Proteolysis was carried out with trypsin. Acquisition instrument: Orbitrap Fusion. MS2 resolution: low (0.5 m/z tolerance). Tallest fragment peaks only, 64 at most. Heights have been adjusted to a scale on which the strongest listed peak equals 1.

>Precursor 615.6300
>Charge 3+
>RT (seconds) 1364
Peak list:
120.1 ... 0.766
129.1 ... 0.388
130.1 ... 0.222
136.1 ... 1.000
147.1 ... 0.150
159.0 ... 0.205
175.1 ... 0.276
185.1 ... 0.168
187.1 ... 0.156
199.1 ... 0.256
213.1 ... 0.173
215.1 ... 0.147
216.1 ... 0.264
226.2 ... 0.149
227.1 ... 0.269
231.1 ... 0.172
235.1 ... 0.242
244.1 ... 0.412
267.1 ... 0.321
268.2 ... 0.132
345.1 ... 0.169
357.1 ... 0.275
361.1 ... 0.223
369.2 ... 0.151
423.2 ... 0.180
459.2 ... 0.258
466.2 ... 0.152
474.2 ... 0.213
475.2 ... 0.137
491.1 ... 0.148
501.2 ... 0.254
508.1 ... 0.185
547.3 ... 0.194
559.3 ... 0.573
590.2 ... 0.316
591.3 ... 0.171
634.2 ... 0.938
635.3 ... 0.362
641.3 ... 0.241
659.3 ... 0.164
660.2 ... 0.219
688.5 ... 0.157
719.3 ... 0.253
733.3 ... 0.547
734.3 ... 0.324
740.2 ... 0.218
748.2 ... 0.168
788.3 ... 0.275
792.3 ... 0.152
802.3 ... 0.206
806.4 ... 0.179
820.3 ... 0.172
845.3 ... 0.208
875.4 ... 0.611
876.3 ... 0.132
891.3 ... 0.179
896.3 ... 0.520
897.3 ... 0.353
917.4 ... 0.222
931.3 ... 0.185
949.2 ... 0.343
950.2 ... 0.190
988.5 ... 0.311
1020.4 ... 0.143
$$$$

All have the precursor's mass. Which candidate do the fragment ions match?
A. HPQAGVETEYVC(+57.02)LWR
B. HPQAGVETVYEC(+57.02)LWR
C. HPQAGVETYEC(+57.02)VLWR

Option A.

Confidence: secure
Peak annotations: Imm-Y = 136.1; y4 = 634.2; y5 = 733.3; y6 = 896.3; y4 M+1 = 635.3; y6 M+1 = 897.3; b9 = 949.2; y5 M+1 = 734.3; b6 = 590.2; y1 = 175.1; b7 = 719.3; b2 = 235.1; y2 = 361.1; y3 = 474.2; Imm-W = 159.0; b9 M+1 = 950.2; b8 = 820.3; b3-H2O = 345.1; b9-H2O^2 = 466.2; b5 = 491.1